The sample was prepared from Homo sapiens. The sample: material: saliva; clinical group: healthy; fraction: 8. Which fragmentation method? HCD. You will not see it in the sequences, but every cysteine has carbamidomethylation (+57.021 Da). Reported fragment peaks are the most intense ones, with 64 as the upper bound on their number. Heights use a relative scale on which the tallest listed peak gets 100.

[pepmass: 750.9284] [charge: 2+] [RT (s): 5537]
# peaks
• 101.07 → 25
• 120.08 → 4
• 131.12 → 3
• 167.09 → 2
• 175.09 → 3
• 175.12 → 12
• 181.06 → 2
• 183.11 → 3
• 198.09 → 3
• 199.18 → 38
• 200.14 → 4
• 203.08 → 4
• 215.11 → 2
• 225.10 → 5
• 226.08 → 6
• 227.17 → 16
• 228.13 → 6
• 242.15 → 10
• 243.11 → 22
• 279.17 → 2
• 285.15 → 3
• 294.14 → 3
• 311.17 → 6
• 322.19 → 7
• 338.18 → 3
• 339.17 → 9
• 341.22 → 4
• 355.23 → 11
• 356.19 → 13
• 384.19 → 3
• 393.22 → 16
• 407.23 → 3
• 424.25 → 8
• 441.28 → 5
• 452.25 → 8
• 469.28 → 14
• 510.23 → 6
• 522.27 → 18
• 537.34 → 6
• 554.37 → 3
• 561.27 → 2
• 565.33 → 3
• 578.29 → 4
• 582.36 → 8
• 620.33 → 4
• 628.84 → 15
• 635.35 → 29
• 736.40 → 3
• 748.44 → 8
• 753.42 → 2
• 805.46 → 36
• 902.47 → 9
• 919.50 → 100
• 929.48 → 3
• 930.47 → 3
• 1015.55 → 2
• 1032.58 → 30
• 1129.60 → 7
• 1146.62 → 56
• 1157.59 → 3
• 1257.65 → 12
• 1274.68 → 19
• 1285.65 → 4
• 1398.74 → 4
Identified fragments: 919.50 -> y8 | 1146.62 -> y10 | 199.18 -> a2 | 805.46 -> y7 | 1032.58 -> y9 | 635.35 -> y5 | 101.07 -> imm(Q) | 243.11 -> internal QN | 1274.68 -> y11 | 522.27 -> y4 | 227.17 -> b2 | 393.22 -> y3 | 628.84 -> y11-H2O^2 | 469.28 -> b4 | 356.19 -> internal LQN | 175.12 -> y1 | 1257.65 -> y11-NH3 | 355.23 -> b3 | 242.15 -> internal LQ | 902.47 -> y8-NH3 | 582.36 -> b5 | 748.44 -> y6 | 452.25 -> b4-NH3 | 1129.60 -> y10-NH3 | 322.19 -> y2 | 228.13 -> internal NI | 441.28 -> a4 | 200.14 -> internal NI-CO | 120.08 -> imm(F) | 285.15 -> internal ING | 554.37 -> a5 | 565.33 -> b5-NH3 | 736.40 -> b7-NH3 | 1015.55 -> y9-NH3 | 215.11 -> internal QN-CO | 753.42 -> b7
Best hit: LLQNINGIIEAFR
Reliability: confident
Modifications: none | Protein: Cornulin (CRNN, Q9UBG3) | Observed mass: 1499.842 Da | Residues the ladder does not order: none